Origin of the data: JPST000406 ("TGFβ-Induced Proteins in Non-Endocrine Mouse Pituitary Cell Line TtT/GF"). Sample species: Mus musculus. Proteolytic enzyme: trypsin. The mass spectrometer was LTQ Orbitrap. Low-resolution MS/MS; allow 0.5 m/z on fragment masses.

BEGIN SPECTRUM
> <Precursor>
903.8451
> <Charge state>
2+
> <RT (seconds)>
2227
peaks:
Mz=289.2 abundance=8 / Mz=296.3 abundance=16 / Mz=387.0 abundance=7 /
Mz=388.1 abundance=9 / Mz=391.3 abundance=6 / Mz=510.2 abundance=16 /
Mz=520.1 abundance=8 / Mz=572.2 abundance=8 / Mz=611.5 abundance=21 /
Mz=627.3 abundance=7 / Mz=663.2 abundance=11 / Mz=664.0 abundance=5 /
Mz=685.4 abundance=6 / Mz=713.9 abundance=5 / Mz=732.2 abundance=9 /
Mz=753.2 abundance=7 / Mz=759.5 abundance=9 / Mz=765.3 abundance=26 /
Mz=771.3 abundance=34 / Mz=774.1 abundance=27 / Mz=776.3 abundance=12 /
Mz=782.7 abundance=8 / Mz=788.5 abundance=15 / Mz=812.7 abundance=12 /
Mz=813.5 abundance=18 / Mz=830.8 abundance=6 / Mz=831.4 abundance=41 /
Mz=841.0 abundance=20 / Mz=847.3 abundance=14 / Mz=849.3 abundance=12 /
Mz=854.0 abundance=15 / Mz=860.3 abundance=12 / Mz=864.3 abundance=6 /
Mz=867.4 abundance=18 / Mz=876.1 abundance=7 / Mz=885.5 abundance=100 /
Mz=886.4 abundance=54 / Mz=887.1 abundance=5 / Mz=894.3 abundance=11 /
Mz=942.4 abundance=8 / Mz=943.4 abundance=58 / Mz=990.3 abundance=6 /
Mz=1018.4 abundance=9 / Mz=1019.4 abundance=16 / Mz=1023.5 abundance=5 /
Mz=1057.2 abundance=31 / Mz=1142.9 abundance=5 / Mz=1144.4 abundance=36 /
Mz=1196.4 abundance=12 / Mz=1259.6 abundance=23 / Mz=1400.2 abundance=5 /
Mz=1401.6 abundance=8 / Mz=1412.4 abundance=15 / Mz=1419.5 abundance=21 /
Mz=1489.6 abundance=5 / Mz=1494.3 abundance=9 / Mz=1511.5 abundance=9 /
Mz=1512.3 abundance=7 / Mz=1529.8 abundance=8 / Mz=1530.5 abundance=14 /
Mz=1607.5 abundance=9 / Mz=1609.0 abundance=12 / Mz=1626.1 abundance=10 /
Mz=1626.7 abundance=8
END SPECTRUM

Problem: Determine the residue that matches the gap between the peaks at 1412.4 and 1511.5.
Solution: Observed difference: 99.1. Matching residue: valine (V). Residue mass: 99.1.

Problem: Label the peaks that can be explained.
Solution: 296.3 = y2 +DR[Label:13C(6)], 510.2 = y4 +DV, 611.5 = y5 +T, 771.3 = y6 +C[Carbamidomethyl], 886.4 = y7 +D, 943.4 = y8 +G, 1057.2 = y9 +N, 1144.4 = y10 +S, 1259.6 = y11 +D, 1419.5 = y12 +C[Carbamidomethyl], 774.1 = y13^2+ +Q, 388.1 = b3 +VC[Carbamidomethyl]Q, 663.2 = b5 +C[Carbamidomethyl]D, 864.3 = b7 +SN, 1196.4 = b10 +GDC[Carbamidomethyl], 1412.4 = b12 +TD, 1511.5 = b13 +V, 1626.7 = b14 +D, 753.2 = y6-H2O, 1401.6 = y12-H2O, 1530.5 = y13-NH3, 732.2 = b6-H2O, 847.3 = b7-NH3, 1018.4 = b9-H2O, 1019.4 = b9-NH3, 1494.3 = b13-NH3, 520.1 = a4, 1512.3 = b13 13C

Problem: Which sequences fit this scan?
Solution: VC[Carbamidomethyl]QC[Carbamidomethyl]DSNGDC[Carbamidomethyl]TDVDR[Label:13C(6)] (confident)

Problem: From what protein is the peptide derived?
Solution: Cadherin-2 (Cdh2, P15116), residues 700 to 714.

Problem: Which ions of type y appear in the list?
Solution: y2, y4, y5, y6, y7, y8, y9, y10, y11, y12 and y13.

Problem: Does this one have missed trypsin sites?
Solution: There are none.